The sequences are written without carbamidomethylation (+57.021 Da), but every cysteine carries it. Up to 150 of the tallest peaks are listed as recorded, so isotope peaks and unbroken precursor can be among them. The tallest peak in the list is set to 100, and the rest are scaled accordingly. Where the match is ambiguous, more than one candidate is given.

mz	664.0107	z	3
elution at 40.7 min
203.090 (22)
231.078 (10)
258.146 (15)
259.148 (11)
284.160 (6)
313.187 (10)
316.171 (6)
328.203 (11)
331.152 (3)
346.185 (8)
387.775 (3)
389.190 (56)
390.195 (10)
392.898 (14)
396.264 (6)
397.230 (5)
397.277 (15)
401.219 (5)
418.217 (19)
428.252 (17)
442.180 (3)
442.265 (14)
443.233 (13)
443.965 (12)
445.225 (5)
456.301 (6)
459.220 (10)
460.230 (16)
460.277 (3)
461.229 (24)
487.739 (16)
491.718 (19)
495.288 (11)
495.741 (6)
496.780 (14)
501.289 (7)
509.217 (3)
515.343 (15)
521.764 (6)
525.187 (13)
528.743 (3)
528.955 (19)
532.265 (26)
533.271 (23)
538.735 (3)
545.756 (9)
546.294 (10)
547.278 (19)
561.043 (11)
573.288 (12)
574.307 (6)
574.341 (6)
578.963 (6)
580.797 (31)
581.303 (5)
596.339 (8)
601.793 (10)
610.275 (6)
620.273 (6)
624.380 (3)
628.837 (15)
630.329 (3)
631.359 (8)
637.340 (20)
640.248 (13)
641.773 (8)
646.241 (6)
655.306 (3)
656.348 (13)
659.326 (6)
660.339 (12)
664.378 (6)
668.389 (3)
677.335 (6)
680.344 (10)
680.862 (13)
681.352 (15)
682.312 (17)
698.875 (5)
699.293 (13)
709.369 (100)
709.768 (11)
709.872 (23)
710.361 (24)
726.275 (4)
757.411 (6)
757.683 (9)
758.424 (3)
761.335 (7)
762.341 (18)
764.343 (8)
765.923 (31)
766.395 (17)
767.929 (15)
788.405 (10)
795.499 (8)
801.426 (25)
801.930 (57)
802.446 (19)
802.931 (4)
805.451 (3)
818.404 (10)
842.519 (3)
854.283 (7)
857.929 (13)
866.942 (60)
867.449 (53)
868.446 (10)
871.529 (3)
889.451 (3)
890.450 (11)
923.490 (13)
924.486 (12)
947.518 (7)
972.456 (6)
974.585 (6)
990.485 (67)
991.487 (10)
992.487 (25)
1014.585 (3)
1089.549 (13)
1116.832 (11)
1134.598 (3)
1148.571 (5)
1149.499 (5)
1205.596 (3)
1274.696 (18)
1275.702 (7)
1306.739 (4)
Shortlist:
#1 [Carbamyl]-TLMALGSLAVTKNDGHYR (85%)
Chemical formula: C85H140N26O27S
Calculated mass: 1989.0102 Da
Precursor error: +0.0 ppm
Share of listed intensity explained: 40%
Residues whose order the peaks leave open: N13-D14, G15-R18
Labelled peaks: y13^2 = 709.369 | y8 = 990.485 | y16^2 = 866.942 | b3 = 389.190 | y16^2 iso1 = 867.449 | y10^2 = 580.797 | y14^2 = 765.923 | y4 = 532.265 | y15^2 = 801.426 | y13^2 iso1 = 709.872 | y11^2 = 637.340 | b4 = 460.230 | b2 = 258.146 | y11-17^2 = 628.837 | y12^2 = 680.862 | y17^2 = 923.490 | y9 = 1089.549 | y16-18^2 = 857.929 | b3 iso1 = 390.195 | int(TKND) = 459.220 | b16-17^2 = 818.404 | y8 iso1 = 991.487 | y6 = 761.335 | int(LMA) = 316.171 | y8^2 = 495.741 | y8-18 = 972.456 | y10^2 iso1 = 581.303 | y7^2 = 445.225 | b6 = 630.329

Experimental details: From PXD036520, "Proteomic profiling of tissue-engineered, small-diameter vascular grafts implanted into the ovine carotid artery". Organism of origin: Ovis aries. Proteolysis: trypsin. Mass spectrometer: timsTOF Pro.